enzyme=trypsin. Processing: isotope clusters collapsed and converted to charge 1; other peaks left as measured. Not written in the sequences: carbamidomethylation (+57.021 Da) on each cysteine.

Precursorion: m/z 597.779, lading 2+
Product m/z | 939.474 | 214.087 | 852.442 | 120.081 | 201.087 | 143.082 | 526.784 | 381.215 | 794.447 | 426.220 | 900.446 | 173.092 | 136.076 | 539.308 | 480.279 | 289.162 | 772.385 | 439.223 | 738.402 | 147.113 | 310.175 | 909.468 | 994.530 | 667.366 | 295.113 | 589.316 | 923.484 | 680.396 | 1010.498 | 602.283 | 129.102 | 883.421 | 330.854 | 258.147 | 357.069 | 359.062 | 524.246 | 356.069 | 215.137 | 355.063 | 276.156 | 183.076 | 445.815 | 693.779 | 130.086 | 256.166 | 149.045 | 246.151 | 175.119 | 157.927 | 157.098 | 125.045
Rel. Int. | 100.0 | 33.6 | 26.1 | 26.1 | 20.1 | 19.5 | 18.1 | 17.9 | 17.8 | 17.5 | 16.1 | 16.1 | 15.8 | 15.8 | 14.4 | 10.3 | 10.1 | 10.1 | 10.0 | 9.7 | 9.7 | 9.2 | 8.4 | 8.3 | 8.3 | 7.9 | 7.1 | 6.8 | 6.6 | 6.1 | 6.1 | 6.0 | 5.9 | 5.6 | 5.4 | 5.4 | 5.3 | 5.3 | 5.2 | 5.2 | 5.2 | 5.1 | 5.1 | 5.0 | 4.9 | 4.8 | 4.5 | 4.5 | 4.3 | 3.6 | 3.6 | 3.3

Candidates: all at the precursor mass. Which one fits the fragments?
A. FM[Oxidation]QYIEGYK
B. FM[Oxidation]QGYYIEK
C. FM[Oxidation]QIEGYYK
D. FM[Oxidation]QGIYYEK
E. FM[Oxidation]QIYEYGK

Selected: D, FM[Oxidation]QGIYYEK.

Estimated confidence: confident
Fragment ions: immonium F at 120.081, y1-H2O+ at 129.102, y1-NH3+ at 130.086, immonium Y at 136.076, y1+ at 147.113, y2-H2O+ at 258.147, y2+ at 276.156, b2+ at 295.113, y3+ at 439.223, y8++ at 524.246, y4+ at 602.283, y6+ at 772.385, y7-NH3+ at 883.421, y7+ at 900.446